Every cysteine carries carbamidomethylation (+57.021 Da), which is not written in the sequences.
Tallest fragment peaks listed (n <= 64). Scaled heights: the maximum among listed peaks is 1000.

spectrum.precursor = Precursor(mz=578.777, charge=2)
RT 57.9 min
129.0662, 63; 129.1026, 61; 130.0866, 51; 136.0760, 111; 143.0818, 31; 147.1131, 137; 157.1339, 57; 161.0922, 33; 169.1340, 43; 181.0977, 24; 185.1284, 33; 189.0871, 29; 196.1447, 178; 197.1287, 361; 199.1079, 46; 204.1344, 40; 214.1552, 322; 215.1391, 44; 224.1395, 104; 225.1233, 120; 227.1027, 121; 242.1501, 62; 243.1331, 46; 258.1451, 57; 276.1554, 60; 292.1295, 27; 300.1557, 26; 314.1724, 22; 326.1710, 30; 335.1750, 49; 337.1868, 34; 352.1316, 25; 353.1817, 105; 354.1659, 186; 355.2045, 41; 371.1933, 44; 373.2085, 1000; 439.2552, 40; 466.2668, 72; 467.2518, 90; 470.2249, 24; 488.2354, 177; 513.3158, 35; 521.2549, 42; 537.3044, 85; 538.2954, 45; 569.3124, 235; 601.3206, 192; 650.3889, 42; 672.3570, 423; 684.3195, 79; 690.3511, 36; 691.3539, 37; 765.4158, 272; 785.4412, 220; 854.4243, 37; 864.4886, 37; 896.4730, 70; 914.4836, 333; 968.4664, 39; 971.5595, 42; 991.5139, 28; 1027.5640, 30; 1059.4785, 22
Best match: STNGIYWMGK (prob. 0.90)
Modifications: none
Chemical formula: C52H77N13O15S
Calculated monoisotopic mass: 1155.5383 Da
Explained intensity: 11%
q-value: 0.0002
Observed mass: 1155.539 Da
Peak annotations: 129.1026 y(1)-H2O; 130.0866 y(1)-NH3; 136.0760 Imm-Y; 147.1131 y(1); 161.0922 a(2); 189.0871 b(2); 204.1344 y(2); 335.1750 y(3); 521.2549 y(4); 684.3195 y(5); 854.4243 y(7); 968.4664 y(8)

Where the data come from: Organism(s): Moorella thermoacetica ATCC 39073. Conditions of this sample: strain: ATCC 39073. Cleavage enzyme: trypsin. Acquisition details: instrument Orbitrap Fusion Lumos, fragmentation HCD.